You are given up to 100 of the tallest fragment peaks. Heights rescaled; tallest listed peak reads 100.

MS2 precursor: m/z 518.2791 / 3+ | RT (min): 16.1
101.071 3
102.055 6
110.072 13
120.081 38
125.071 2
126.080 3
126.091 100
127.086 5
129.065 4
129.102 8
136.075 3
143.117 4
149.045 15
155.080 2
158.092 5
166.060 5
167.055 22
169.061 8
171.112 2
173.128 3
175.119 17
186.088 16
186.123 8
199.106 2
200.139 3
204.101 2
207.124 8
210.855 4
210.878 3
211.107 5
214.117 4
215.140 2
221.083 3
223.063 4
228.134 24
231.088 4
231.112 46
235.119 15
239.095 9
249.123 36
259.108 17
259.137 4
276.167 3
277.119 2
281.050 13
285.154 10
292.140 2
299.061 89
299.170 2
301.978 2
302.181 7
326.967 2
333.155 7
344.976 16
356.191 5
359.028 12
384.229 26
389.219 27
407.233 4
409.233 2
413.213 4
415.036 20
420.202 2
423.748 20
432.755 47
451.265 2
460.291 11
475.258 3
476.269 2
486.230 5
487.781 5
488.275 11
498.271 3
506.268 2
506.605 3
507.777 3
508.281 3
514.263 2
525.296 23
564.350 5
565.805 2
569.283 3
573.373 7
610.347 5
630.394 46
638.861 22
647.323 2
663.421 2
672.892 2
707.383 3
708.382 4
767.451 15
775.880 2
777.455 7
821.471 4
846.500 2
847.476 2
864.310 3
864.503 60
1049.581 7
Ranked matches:
  EFGK[Acetyl]GQPHGLALTR, probability 0.99
PTMs: acetylation on K4
Molecular formula: C69H109N21O20
Theoretical neutral mass: 1551.8158 Da
Mass error: -0.2 ppm
Matched intensity: 61%
Cleavages seen: 10 of 13
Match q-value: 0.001
Source protein: Transketolase (tktA1, Q9XAC1)
Species: Streptomyces coelicolor
Order taken from the database: E1-F2, G5-Q6, A11-L12
Peaks accounted for:
imm(Q) 101.071
a1 102.055
imm(H) 110.072
imm(F) 120.081
imm(K(ac)-NH3) 126.091
imm(K(ac)) 143.117
y1-NH3 158.092
internal-GL 171.112
y1 175.119
internal-GQ 186.088
y3-H2O 2+ 186.123
internal-GK[Acetyl]-CO 200.139
internal-PH-CO 207.124
internal-LT 215.140
internal-GK[Acetyl] 228.134
internal-PH 235.119
a2 249.123
b2-H2O 259.108
y2-NH3 259.137
y2 276.167
b2 277.119
internal-GK[Acetyl]G 285.154
internal-PHG 292.140
internal-K[Acetyl]GQ 356.191
y7 2+ 384.229
y11 3+ 407.233
internal-GK[Acetyl]GQ 413.213
y8-H2O 2+ 423.748
y8 2+ 432.755
y4 460.291
b4-H2O 486.230
y9-H2O 2+ 487.781
y9-NH3 2+ 488.275
y10 2+ 525.296
y5 573.373
y11 2+ 610.347
y6 630.394
y12 2+ 638.861
y7 767.451
y8-H2O 846.500
y8-NH3 847.476
y8 864.503
y10 1049.581

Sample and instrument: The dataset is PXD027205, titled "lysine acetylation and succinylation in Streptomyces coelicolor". This sample is of Streptomyces coelicolor origin. Mycelium from TSB with 50 mM glucose was lysed in urea buffer with deacetylase inhibitors, TCA-precipitated and trypsin-digested. Acetyl- or succinyl-lysine peptides were enriched with antibody beads and run by nanoLC-MS/MS, data-dependent top 20, on a Q Exactive Orbitrap. Experimental condition: strain: M145; material: mycelium cells; medium: TSB with 50 mM glucose; time: log phase, 2 days. Peptides were produced with trypsin as the protease. Measured on Q Exactive HF-X (HCD).